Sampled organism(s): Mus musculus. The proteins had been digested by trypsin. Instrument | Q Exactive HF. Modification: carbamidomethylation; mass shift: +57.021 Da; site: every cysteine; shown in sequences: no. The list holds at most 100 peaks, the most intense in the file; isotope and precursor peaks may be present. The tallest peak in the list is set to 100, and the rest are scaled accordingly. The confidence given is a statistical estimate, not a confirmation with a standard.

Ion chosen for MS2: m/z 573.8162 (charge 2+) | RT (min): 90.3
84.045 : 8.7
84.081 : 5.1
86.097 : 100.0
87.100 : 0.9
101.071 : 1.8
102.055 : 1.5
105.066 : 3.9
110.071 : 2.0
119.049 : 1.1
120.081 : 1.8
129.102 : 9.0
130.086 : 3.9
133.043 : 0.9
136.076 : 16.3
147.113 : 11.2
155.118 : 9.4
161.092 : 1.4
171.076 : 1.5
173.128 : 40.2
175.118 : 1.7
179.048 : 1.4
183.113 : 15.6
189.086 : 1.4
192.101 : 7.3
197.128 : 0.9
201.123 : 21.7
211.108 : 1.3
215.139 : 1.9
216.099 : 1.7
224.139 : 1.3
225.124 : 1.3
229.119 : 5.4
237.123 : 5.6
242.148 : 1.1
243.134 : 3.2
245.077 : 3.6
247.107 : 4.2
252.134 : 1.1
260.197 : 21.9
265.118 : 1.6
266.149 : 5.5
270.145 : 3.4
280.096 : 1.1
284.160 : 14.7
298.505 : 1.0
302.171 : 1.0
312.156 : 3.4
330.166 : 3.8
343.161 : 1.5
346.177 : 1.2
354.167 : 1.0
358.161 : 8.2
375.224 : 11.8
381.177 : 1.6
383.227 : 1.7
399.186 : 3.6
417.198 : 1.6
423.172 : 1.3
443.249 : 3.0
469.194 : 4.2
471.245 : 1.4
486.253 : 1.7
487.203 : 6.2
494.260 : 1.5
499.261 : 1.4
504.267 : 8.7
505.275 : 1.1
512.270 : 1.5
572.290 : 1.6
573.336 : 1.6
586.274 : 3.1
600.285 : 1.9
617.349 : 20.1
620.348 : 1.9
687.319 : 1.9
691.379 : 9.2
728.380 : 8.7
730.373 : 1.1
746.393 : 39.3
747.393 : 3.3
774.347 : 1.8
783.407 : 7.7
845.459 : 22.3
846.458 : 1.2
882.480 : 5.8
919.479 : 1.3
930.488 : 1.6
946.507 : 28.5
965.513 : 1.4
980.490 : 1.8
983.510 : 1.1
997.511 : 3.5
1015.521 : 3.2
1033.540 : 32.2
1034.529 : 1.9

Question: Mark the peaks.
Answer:
| m/z | ion |
|---|---|
| 84.045 | immonium E-H2O |
| 84.081 | immonium K-NH3 |
| 86.097 | immonium L/I |
| 87.100 | immonium L/I isotope |
| 102.055 | immonium E |
| 129.102 | y1-H2O |
| 130.086 | y1-NH3 |
| 147.113 | y1 |
| 161.092 | internal ST-CO |
| 171.076 | internal ST-H2O |
| 173.128 | a2 |
| 183.113 | b2-H2O |
| 189.086 | internal ST |
| 201.123 | b2 |
| 211.108 | internal VE-H2O |
| 215.139 | internal EL-CO |
| 225.124 | internal EL-H2O |
| 229.119 | internal VE |
| 243.134 | internal EL |
| 245.077 | internal ED |
| 260.197 | y2 |
| 284.160 | b3-H2O |
| 302.171 | b3 |
| 312.156 | internal TVE-H2O |
| 330.166 | internal TVE |
| 358.161 | internal LED |
| 375.224 | y3 |
| 383.227 | b4-H2O |
| 417.198 | internal STVE |
| 443.249 | internal TVEL |
| 471.245 | internal VELE |
| 486.253 | y4-H2O |
| 487.203 | internal ELED |
| 504.267 | y4 |
| 505.275 | y4 isotope |
| 512.270 | b5-H2O |
| 617.349 | y5 |
| 728.380 | y6-H2O |
| 746.393 | y6 |
| 747.393 | y6 isotope |
| 845.459 | y7 |
| 846.458 | y7 isotope |
| 946.507 | y8 |
| 1015.521 | y9-H2O |
| 1033.540 | y9 |

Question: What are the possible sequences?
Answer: ISTVELEDLK
P(correct): 99%

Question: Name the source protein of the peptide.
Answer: Asporin (Aspn, Q99MQ4), residues 246 to 255.

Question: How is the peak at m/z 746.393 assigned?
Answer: m/z: 746.393 | Ion: y6 | Description: the last 6 residues (ELEDLK), charge 1+

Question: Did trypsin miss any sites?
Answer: No, none.